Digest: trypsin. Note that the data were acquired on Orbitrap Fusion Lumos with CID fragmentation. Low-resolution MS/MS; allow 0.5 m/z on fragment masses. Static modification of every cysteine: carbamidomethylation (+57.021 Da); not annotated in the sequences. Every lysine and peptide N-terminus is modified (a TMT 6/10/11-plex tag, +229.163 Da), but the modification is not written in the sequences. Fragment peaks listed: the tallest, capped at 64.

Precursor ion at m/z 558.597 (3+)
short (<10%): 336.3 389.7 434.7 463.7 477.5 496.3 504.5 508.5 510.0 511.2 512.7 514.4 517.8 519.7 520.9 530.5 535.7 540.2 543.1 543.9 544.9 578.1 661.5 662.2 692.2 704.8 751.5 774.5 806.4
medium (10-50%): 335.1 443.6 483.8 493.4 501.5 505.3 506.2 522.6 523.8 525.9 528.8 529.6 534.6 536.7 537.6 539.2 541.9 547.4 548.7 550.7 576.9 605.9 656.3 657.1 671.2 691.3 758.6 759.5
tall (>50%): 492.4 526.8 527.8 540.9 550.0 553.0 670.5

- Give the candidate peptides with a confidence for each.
  - RGHCQDINECR, secure

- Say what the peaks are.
  335.1 = y2 | 578.1 = y4 | 691.3 = y5 | 806.4 = y6 | 434.7 = b5^2 | 492.4 = b6^2 | 605.9 = b8^2 | 670.5 = b9^2 | 553.0 = precursor-H2O^3 | 692.2 = y5 isotope

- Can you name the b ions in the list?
  b5, b6, b8 and b9.